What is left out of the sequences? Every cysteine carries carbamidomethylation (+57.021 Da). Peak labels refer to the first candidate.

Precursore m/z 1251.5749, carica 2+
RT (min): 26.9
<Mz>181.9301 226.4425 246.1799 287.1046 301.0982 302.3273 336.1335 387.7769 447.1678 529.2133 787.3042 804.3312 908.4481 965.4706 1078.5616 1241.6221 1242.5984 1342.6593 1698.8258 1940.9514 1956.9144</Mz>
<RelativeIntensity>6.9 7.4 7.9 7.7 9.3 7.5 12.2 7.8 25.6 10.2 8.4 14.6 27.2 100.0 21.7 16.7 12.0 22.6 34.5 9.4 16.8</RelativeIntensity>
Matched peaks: y2 +VK = 246.18 | y9 = 908.45 | y10 +G = 965.47 | y11 +I = 1078.56 | y12 +Y = 1241.62 | y13 +T = 1342.66 | y16 +PCV = 1698.83 | y19 +GNS = 1956.91 | b4 = 447.17 | b8 = 804.33 | b3-H2O = 301.10 | b5-NH3 = 529.21 | b8-NH3 = 787.30
Proposed peptide: CSAQVGNSPCVTYIGPGSSGNYVK (highly likely)
Modified residues: only the fixed ones
Calculated mass: 2501.1315 Da
Share of listed intensity explained: 82%
Backbone bonds with an ion: 9 of 23
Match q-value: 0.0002
Precursor neutral mass: 2501.135 Da
Stretches of unproven order: C1-Q4, G6-S8, P9-V11, P16-Y22, V23-K24

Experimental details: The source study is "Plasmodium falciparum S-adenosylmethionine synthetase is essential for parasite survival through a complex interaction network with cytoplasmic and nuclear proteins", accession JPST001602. Sample details: organism: Plasmodium falciparum; strain: NF54; extract: streptavidin pull-down of biotinylated proteins; method: nanoLC-MS/MS Orbitrap Exploris 480 DDA positive mode. The peptides come from proteins digested with trypsin. Note that fragmentation was by HCD.